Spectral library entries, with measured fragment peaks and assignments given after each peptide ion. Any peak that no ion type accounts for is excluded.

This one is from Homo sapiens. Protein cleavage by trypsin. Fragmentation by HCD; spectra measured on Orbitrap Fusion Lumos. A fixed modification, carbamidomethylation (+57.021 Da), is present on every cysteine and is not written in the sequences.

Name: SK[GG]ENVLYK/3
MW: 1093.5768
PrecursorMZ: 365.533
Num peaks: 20
129.102 66 y1-18
130.086 47 y1-17
136.075 55 Y immonium
147.112 71 y1
186.124 11 int(NV-28)
214.118 11 int(NV)
226.082 11 int(EN-18)
244.092 15 int(EN)
292.166 11 y2-18
310.176 100 y2
312.173 6 b2-18
325.153 8 int(ENV-18)
327.206 6 int(NVL)
330.179 9 b2
343.161 9 int(ENV)
423.261 52 y3
459.218 12 b3
522.332 9 y4
556.235 12 b4-17
573.268 8 b4
ID confidence: 0.99

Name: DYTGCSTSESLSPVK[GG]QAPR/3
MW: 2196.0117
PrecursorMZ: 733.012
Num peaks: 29
251.102 100 a2
272.172 15 y2
279.097 30 b2
319.105 6 int(TGC)
343.209 11 y3
362.133 8 b3-18
380.146 7 b3
419.161 5 b4-18
442.242 4 int(K[GG]QA)
455.267 38 y7^2
471.269 14 y4
498.785 18 y8^2
526.294 4 int(SPVK[GG])
706.875 6 y12^2
713.404 21 y5
800.922 15 y14^2
812.471 6 y6
880.940 7 y15^2
909.522 96 y7
950.965 5 y17-18^2
959.967 11 y17^2
960.467 18 y17^2 isotope
996.559 75 y8
1070.365 7 b10-18
1109.646 14 y9
1196.679 24 y10
1325.715 14 y11
1412.747 8 y12
1413.751 10 y12 isotope
ID confidence: 0.99